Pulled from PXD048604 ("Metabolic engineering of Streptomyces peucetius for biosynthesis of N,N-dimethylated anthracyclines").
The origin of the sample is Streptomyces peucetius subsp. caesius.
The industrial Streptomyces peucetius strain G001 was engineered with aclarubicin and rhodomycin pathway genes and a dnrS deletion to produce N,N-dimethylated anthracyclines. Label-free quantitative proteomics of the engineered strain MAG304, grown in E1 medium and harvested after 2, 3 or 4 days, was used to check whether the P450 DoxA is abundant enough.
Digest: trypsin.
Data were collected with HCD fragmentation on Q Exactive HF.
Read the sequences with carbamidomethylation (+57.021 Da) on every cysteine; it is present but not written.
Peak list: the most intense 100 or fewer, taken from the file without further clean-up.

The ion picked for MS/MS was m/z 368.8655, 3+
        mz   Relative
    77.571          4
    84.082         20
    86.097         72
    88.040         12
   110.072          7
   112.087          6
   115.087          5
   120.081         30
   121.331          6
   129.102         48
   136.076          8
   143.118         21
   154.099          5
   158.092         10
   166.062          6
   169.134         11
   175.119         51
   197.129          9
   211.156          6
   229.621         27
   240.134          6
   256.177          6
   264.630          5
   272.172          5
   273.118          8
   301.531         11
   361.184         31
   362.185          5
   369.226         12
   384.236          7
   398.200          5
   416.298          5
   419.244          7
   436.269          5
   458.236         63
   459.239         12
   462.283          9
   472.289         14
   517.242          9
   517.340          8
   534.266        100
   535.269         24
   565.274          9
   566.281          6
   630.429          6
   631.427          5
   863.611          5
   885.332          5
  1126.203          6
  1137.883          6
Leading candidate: RVYDLPADR - 0.99
Chemical formula: C48H77N15O15 | Monoisotopic mass: 1103.5724 Da | Error: +2.1 ppm | Cleavages seen: 6 of 8 | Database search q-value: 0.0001 | From protein: Cysteine dioxygenase family protein (OGH68_32120, A0ABY6IIX1) | Location: 185-193 | Protein's organism: Streptomyces peucetius | Precursor neutral mass: 1103.575 Da | Stretches of unproven order: R1-V2, A7-D8
What each peak is: 86.097 = Imm-L/I; 88.040 = Imm-D; 112.087 = Imm-R-NH3; 120.081 = b2-NH3++; 136.076 = Imm-Y; 158.092 = y1-NH3; 175.119 = y1; 229.621 = y4++; 256.177 = b2; 273.118 = y2-NH3; 361.184 = y3; 362.185 = y3 iso1; 419.244 = b3; 458.236 = y4; 459.239 = y4 iso1; 517.242 = b4-NH3; 534.266 = b4; 535.269 = b4 iso1